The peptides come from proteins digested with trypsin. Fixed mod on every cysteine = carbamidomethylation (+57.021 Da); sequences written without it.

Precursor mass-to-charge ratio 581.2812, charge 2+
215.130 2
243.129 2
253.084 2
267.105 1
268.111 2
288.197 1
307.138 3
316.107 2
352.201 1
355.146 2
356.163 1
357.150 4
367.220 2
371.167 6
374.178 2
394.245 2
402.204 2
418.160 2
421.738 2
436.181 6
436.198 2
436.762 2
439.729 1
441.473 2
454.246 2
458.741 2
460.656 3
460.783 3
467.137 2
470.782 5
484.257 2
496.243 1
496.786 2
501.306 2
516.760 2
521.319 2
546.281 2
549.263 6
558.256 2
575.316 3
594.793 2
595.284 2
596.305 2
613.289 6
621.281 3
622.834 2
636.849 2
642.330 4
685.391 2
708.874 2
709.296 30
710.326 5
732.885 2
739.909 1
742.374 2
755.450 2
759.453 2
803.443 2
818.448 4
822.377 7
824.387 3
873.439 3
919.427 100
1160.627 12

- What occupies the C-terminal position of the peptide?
  K, lysine.

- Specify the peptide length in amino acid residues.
  A total of 9 residues.

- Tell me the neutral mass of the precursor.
  Result 1160.548 Da; calc: (m/z − 1.00728) × 2.

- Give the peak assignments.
  y2 +CK 307.138 | y3 +E 436.181 | y4 +I 549.263 | y5 +C 709.296 | y5 2+ 355.146 | y6 +I 822.377 | y7 +P 919.427 | y8 2+ +L 516.760 | b2 +EL 243.129 | b5 +PIC 613.289 | b5-H2O 595.284

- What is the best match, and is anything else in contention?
  ELPICIECK [99%]

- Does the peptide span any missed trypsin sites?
  None present.

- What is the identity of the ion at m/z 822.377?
  You are looking at y6 at m/z 822.377, which corresponds to the last 6 residues (ICIECK), charge 1+.

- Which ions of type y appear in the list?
  y2, y3, y4, y5, y6, y7 and y8.

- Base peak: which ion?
  The peak at m/z 919.427 belongs to y7, i.e. the last 7 residues (PICIECK), charge 1+.